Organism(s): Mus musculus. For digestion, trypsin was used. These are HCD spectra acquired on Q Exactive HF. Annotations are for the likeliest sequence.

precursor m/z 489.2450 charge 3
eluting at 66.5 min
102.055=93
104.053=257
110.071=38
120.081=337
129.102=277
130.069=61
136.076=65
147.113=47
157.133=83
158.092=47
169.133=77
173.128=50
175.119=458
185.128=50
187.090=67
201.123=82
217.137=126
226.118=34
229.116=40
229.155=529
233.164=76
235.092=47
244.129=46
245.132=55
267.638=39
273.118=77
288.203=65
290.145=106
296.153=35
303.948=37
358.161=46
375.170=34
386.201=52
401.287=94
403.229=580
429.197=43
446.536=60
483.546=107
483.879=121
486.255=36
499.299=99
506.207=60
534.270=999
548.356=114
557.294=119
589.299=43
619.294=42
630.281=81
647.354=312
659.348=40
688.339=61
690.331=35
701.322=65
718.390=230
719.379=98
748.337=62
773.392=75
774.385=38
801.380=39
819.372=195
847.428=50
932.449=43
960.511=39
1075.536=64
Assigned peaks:
m/z 175.119: y1
m/z 290.145: y2
m/z 403.229: y3
m/z 534.270: y4
m/z 267.638: y4^2
m/z 647.354: y5
m/z 718.390: y6
m/z 847.428: y7
m/z 960.511: y8
m/z 1075.536: y9
m/z 506.207: b4
m/z 619.294: b5
m/z 748.337: b6
m/z 819.372: b7
m/z 932.449: b8
m/z 158.092: y1-NH3
m/z 273.118: y2-NH3
m/z 386.201: y3-NH3
m/z 187.090: b3-H2O^2
m/z 235.092: a2
m/z 157.133: int AL-CO
m/z 185.128: int AL
m/z 201.123: int DL-CO
m/z 217.137: int LM-CO
m/z 229.116: int DL
m/z 244.129: int KD
m/z 245.132: int LM
m/z 358.161: int DLE
m/z 375.170: int MKD
m/z 429.197: int DLEA
m/z 486.255: int KDLE
m/z 102.055: Imm-E
m/z 104.053: Imm-M
First choice: MMKDLEALMLDR
ID confidence: firm
PTMs: none
Monoisotopic mass: 1464.7139 Da
Precursor error: -0.5 ppm
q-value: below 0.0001
Taxon: Mus musculus
Measured neutral mass: 1464.713 Da